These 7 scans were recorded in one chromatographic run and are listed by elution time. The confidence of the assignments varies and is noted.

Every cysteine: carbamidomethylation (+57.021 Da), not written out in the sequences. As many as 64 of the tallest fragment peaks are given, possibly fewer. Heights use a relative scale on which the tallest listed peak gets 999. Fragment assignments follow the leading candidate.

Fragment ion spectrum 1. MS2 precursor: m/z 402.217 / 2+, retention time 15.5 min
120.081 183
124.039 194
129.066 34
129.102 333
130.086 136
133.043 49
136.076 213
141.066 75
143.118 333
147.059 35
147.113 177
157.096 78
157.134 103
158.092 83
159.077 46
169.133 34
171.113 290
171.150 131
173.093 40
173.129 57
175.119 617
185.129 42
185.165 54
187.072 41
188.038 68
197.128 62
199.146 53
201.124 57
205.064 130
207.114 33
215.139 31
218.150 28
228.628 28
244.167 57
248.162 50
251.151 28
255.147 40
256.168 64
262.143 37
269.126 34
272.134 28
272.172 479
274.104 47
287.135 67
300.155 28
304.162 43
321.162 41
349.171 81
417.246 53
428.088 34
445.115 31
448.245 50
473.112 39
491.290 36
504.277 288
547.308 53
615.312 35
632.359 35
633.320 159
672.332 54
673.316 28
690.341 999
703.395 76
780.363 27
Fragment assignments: 175.119: y1 | 304.162: y2 | 417.246: y3 | 504.277: y4 | 633.320: y5 | 690.341: y6 | 171.113: b2 | 300.155: b3 | 158.092: y1-NH3 | 287.135: y2-NH3 | 615.312: y5-H2O | 672.332: y6-H2O | 673.316: y6-NH3 | 143.118: a2 | 159.077: int(GE-CO) | 173.129: int(SL-CO) | 187.072: int(GE) | 201.124: int(SL) | 274.104: int(GES)
Leading candidate: IGESLER [0.98]
Calculated mass: 802.4185 Da; Explained intensity: 48%

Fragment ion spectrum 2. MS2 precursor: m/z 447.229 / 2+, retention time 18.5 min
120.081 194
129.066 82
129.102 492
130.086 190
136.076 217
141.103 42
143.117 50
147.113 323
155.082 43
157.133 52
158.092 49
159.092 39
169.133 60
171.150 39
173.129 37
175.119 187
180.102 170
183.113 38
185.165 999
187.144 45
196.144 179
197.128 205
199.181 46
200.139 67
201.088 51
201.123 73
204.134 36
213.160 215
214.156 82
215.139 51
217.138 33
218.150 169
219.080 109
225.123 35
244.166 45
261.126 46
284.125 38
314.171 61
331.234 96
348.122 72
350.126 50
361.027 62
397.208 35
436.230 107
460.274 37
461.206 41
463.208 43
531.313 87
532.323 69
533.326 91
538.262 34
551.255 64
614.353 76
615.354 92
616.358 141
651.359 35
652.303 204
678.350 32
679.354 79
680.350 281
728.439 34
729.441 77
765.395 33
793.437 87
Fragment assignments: 175.119: y1 | 436.230: y3 | 551.255: y4 | 652.303: y5 | 765.395: y6 | 158.092: y1-NH3 | 225.123: b2-NH3 | 214.156: a2 | 120.081: Imm-F
Leading candidate: QLTDNFR [0.90]
Calculated mass: 892.4403 Da; Explained intensity: 14%

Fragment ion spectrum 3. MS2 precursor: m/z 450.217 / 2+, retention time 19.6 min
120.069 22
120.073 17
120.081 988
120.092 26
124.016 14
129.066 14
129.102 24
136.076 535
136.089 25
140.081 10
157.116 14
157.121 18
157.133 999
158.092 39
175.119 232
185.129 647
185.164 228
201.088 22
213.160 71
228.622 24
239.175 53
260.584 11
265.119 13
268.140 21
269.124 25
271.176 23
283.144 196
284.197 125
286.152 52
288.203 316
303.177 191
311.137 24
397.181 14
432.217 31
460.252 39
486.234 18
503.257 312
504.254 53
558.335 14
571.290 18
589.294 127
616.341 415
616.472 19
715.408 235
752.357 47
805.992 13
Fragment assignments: 175.119: y1 | 288.203: y2 | 460.252: y4 | 589.294: y5 | 752.357: y6 | 311.137: b2 | 158.092: y1-NH3 | 271.176: y2-NH3 | 283.144: a2 | 120.081: Imm-F | 136.076: Imm-Y
Leading candidate: FYEGDIR [0.85]
Calculated mass: 898.4185 Da; Explained intensity: 40%

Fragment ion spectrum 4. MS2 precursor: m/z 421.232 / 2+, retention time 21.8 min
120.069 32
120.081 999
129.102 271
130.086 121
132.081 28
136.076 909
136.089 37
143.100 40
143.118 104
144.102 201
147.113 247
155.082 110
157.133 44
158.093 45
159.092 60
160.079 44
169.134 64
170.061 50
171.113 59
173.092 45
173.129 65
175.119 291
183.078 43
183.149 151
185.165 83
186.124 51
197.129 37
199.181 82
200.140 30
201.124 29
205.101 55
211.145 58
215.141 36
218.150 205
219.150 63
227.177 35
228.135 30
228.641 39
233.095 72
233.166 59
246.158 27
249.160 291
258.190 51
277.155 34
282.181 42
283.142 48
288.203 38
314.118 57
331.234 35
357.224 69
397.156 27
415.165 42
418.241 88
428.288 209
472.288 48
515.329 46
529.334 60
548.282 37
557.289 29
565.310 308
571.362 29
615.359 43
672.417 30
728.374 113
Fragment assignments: 175.119: y1 | 246.158: y2 | 418.241: y4 | 565.310: y5 | 728.374: y6 | 277.155: b2 | 158.093: y1-NH3 | 548.282: y5-NH3 | 249.160: a2 | 155.082: int(AT-H2O) | 173.092: int(AT) | 120.081: Imm-F | 136.076: Imm-Y
Leading candidate: IYFATAR [0.75]

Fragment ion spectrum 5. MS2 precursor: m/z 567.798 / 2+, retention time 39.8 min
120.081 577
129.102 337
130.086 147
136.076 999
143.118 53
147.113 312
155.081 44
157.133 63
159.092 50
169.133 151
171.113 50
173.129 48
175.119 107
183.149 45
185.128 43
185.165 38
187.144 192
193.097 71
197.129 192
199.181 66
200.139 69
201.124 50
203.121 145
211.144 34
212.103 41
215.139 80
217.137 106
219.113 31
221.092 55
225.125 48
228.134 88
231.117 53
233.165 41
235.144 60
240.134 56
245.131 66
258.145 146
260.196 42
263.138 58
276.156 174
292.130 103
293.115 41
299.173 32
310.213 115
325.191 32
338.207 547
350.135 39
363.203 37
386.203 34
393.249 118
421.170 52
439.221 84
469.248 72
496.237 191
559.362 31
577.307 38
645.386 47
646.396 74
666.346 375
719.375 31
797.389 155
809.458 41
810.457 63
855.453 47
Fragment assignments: 147.113: y1 | 276.156: y2 | 439.221: y3 | 496.237: y4 | 666.346: y6 | 797.389: y7 | 225.125: b2 | 338.207: b3 | 469.248: b4 | 129.102: y1-H2O | 130.086: y1-NH3 | 258.145: y2-H2O | 197.129: a2 | 310.213: a3 | 143.118: int(VA-CO) | 171.113: int(VA) | 193.097: int(GY-CO) | 203.121: int(MV-CO) | 217.137: int(LM-CO) | 221.092: int(GY) | 228.134: int(VAG) | 231.117: int(MV) | 245.131: int(LM) | 292.130: int(AGY) | 293.115: int(YE) | 350.135: int(GYE) | 421.170: int(AGYE) | 136.076: Imm-Y
Leading candidate: (pyro)-QLLMVAGYEK [0.95]
Calculated mass: 1133.5791 Da; Explained intensity: 65%

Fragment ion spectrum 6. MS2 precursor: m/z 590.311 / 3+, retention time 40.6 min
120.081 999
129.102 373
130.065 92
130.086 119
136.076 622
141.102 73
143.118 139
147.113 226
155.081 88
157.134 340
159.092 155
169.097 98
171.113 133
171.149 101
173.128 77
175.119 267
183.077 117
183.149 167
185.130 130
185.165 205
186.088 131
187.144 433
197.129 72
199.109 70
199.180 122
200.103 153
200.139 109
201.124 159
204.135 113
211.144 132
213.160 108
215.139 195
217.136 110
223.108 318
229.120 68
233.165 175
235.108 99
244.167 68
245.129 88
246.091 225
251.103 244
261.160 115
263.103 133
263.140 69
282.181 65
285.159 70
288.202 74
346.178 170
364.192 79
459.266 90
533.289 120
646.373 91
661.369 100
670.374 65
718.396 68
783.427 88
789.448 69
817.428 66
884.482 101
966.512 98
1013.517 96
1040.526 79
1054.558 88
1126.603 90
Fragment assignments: 175.119: y1 | 533.289: y5 | 646.373: y6 | 783.427: y7 | 884.482: y8 | 1013.517: y9 | 1126.603: y10 | 246.091: b2
Leading candidate: MNIGQVLETHLGMAVR [0.90]
Calculated mass: 1767.9124 Da; Explained intensity: 11%

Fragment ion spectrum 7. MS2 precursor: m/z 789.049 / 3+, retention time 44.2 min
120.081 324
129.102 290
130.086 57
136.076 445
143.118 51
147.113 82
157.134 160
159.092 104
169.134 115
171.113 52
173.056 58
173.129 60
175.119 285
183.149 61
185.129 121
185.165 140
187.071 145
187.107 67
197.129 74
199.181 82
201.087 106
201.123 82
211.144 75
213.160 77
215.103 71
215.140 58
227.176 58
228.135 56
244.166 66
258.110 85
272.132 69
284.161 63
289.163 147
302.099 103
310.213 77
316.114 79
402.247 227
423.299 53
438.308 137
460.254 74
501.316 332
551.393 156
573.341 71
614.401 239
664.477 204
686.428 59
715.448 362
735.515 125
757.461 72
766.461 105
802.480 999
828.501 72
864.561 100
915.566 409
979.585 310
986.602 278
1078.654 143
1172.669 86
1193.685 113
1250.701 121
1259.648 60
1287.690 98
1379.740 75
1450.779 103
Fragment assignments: 175.119: y1 | 460.254: y4 | 573.341: y5 | 686.428: y6 | 757.461: y7 | 828.501: y8 | 1259.648: y13 | 272.132: y2-H2O | 136.076: Imm-Y
Leading candidate: GMYMQEAVPVGEGGMAAIIGLDR [0.90]
Calculated mass: 2364.1276 Da; Explained intensity: 13%
Likely interfering peptide: KPLVIIAEDVDGEALSTLVLNR/3 at m/z 789.12, with 289.163: y2 | 402.247: y3 | 438.308: b4 | 501.316: y4 | 551.393: b5 | 614.401: y5 | 664.477: b6 | 715.448: y6 | 735.515: b7 | 802.480: y7 | 864.561: b8 | 915.566: y8 | 979.585: b9 | 986.602: y9 | 1078.654: b10 | 1172.669: y11 | 1193.685: b11 | 1250.701: b12 | 1287.690: y12 | 1450.779: b14

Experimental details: The protease here was trypsin. MS2 spectra: HCD, acquired on Q Exactive HF.